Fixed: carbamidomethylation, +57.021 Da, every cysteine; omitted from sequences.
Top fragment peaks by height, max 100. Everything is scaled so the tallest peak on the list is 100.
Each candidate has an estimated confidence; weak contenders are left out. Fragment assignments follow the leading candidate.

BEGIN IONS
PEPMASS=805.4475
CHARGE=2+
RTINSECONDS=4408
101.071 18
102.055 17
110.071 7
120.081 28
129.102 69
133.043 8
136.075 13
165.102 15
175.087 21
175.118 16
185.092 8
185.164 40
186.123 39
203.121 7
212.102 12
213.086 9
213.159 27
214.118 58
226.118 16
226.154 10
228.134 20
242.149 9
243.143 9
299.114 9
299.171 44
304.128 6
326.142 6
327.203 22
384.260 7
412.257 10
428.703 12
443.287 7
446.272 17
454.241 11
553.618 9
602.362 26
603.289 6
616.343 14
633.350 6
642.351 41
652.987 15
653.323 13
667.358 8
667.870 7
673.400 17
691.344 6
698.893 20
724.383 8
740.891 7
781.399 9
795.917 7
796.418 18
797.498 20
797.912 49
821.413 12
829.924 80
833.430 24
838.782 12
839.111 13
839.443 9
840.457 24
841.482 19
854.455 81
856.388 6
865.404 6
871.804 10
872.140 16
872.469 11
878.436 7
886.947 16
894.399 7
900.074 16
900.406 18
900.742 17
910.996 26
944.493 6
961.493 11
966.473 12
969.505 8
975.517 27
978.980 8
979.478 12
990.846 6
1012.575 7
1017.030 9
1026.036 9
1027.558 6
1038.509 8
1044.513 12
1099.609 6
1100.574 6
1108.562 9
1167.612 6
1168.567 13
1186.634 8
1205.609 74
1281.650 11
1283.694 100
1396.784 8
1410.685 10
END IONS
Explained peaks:
443.287 → y4
1012.575 → y9
1099.609 → y10 +S
1186.634 → y11 +S
1283.694 → y12 +P
642.351 → y12(2+)
1396.784 → y13 +L
698.893 → y13(2+)
214.118 → b2 +NV
327.203 → b3 +L
1167.612 → b11
633.350 → y12-18(2+)
186.123 → a2
Possible identities:
#1 NVLPSSTNPTRPLTL 99%
Elemental formula: C70H120N20O23; Calculated mass: 1608.8835 Da; Precursor mass error: -1.9 ppm; Explained intensity: 19%; Order taken from the database: N1-V2, T7-R11, P12-L15

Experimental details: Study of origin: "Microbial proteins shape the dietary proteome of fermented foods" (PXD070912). Sample conditions: material: tempeh; extract: SDS lysate, S-Trap tryptic peptides. The protease used was trypsin. For these measurements the instrument was Orbitrap Exploris 480 and fragmentation was done by HCD.